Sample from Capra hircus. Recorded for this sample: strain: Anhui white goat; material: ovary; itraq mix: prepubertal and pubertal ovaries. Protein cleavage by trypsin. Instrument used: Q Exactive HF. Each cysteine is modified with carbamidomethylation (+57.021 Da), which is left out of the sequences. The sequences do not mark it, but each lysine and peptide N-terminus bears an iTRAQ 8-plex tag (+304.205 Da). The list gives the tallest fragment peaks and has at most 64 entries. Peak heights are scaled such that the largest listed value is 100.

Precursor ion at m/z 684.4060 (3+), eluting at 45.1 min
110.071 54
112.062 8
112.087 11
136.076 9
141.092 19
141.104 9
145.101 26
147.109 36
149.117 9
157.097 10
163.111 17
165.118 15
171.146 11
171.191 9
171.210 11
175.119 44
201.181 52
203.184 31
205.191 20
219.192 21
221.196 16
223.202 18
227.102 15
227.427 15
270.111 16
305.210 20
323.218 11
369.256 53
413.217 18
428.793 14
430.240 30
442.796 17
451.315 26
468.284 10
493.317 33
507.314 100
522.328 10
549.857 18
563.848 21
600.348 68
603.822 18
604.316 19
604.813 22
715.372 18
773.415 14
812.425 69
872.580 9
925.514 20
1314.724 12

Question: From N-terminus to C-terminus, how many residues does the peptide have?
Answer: It contains 13 residues.

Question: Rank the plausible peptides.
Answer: KFEILPDGLPSAR
How sure: confident, 99%

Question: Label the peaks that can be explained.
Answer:
- 175.119: y1
- 430.240: y4
- 600.348: y6
- 715.372: y7
- 812.425: y8
- 925.514: y9
- 1314.724: y12
- 369.256: b1^2
- 442.796: b2^2
- 507.314: b3^2
- 563.848: b4^2
- 413.217: y4-NH3
- 112.087: imm(R-NH3)
- 305.210: intact tag

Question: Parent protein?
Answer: FERM domain-containing protein 6 (FRMD6, A0A452EV84), residues 286 to 298; the same sequence is also encoded elsewhere (other genes: 1).

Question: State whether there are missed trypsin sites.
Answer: Missed sites: 1, after K1.

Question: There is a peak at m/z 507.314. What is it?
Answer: The peak at m/z 507.314 is b3^2: the first 3 residues (KFE), charge 2+.

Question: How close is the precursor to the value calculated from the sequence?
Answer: The error is -3.6 ppm, given a calculated m/z of 684.4085.